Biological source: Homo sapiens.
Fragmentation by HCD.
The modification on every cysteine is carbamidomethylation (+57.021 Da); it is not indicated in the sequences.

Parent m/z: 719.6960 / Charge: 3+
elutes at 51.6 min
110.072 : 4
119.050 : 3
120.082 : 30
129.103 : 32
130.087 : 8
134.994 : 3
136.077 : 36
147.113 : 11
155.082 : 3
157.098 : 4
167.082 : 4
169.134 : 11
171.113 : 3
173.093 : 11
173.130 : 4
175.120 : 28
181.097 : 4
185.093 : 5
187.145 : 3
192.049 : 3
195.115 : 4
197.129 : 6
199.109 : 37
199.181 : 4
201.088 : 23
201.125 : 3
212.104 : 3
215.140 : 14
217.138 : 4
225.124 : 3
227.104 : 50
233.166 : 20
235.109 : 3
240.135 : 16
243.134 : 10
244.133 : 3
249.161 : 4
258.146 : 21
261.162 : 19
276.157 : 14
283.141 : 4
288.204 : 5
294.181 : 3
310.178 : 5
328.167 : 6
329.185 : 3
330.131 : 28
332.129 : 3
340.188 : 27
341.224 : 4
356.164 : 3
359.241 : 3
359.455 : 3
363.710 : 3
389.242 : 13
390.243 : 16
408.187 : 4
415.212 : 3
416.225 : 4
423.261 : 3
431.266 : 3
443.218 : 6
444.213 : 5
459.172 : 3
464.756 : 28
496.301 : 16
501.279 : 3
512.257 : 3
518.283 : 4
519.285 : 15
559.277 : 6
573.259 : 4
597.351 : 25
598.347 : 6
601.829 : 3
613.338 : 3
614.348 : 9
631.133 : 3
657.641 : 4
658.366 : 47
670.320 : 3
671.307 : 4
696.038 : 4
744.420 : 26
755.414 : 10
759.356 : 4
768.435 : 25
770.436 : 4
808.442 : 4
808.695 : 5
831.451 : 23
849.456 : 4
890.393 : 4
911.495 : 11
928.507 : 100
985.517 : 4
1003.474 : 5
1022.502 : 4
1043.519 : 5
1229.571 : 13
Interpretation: PELMAEKDSLDPSFTHALR (firm, 99%)
Modifications: none
Elemental formula: C94H149N25O31S
Calculated monoisotopic mass: 2156.0572 Da
Cleavages seen: 12 of 18
Source protein: KH domain-containing, RNA-binding, signal transduction-associated protein 3 (KHDRBS3, O75525)
Residues: 7-25
Species: Homo sapiens
Precursor neutral mass: 2156.066 Da
Marked peaks: 175.120 y1, 288.204 y2, 359.241 y3, 496.301 y4, 597.351 y5, 744.420 y6, 831.451 y7, 416.225 y7²⁺, 928.507 y8, 464.756 y8²⁺, 1043.519 y9, 227.104 b2, 340.188 b3, 671.307 b6, 1229.571 b11, 363.710 y6-H2O²⁺, 199.109 a2, 157.098 PS-CO internal, 167.082 PS-H2O internal, 173.093 AE-CO internal, 173.130 SL-CO internal, 185.093 PS internal, 201.088 AE internal, 201.125 SL internal, 215.140 EL-CO internal, 225.124 EL-H2O internal, 235.109 SF internal, 240.135 EK-H2O internal, 243.134 EL internal, 258.146 EK internal, 329.185 AEK internal, 332.129 MAE internal, 444.213 AEKD internal, 110.072 imm(H), 120.082 imm(F)